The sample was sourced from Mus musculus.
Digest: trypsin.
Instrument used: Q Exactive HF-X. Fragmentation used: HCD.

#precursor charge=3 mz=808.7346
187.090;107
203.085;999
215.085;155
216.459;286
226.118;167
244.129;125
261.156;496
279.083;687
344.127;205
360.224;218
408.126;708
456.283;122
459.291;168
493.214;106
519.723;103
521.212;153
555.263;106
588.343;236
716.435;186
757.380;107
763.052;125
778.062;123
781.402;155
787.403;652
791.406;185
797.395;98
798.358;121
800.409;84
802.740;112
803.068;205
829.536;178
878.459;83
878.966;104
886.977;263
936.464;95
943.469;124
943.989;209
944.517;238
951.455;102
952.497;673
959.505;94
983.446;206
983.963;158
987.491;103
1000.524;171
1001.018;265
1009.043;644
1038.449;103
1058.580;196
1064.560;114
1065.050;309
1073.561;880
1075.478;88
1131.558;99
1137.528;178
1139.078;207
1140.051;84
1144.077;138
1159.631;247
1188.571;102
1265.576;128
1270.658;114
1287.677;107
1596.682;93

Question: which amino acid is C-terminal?
Lysine, written K.

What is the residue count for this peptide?
Peptide length = 20 residues.

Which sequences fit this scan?
M[Oxidation]MEIMTREVQTNDLKEVVNK (confidence 85%) or MM[Oxidation]EIMTREVQTNDLKEVVNK (confidence 15%)
These differ only in where the modification sits.

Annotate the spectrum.
1073.561 (y18 2+) | 408.126 (b3) | 279.083 (b2) | 952.497 (y16 2+) | 787.403 (precursor-CH4SO 3+) | 1009.043 (y17 2+) | 261.156 (y2) | 1065.050 (y18-NH3 2+) | 1001.018 (y17-NH3 2+ iso1) | 886.977 (y15 2+) | 1159.631 (y10) | 588.343 (y5) | 360.224 (y3) | 943.989 (y16-NH3 2+) | 1139.078 (y19 2+) | 983.446 (b16 2+) | 344.127 (b3-CH4SO) | 803.068 (precursor-NH3 3+) | 1058.580 (y9) | 716.435 (y6) | 1137.528 (b9) | 1000.524 (y17-NH3 2+) | 459.291 (y4) | 215.085 (b2-CH4SO) | 521.212 (b4) | 1265.576 (b10) | 244.129 (y2-NH3) | 456.283 (internal KEVV) | 798.358 (b13 2+) | 1270.658 (y11-NH3) | 1064.560 (y18-H2O 2+) | 802.740 (precursor-H2O 3+) | 1287.677 (y11) | 493.214 (a4) | 878.966 (y15-NH3 2+ iso1) | 519.723 (b8 2+) | 1038.449 (b8) | 878.459 (y15-NH3 2+)